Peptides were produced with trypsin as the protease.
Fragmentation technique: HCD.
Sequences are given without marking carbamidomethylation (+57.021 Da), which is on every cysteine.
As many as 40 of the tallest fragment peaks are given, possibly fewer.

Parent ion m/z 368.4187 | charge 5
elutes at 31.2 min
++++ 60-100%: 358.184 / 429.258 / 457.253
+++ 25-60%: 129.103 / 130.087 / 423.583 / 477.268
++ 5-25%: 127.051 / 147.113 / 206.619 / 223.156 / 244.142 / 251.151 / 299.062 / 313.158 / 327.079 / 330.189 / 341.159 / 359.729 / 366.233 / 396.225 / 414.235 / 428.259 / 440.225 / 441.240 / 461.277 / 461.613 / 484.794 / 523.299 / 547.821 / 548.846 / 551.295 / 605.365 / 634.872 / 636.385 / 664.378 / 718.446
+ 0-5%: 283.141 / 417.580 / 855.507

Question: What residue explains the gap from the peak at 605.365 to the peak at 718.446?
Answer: A residue mass of 113.084, that of leucine or isoleucine (L/I), matches the observed gap of 113.081.

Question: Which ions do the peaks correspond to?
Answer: 147.11 [y1], 477.27 [y5], 605.37 [y6], 718.45 [y7], 359.73 [y7++], 855.51 [y8], 428.26 [y8++], 484.79 [y9++], 548.85 [y10++], 366.23 [y10+++], 634.87 [y12++], 423.58 [y12+++], 461.28 [y13+++], 244.14 [b2], 358.18 [b3], 457.25 [b4], 129.10 [y1-H2O], 130.09 [y1-NH3], 341.16 [b3-NH3], 440.23 [b4-NH3], 330.19 [a3], 429.26 [a4], 223.16 [internal LH-CO], 251.15 [internal LH], 414.24 [internal SNVL], 461.61 [y13+++ iso1]

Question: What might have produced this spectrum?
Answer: RSNVLGDKLHIKGSSVK [99%]

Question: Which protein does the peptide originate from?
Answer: Myeloid leukemia factor 1 (MLF1, P58340), residues 248 to 264.

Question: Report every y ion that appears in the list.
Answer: y1, y5, y6, y7, y8, y9, y10, y12 and y13.

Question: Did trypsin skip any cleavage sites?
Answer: Yes; the enzyme missed 3, after R1, K8 and K12.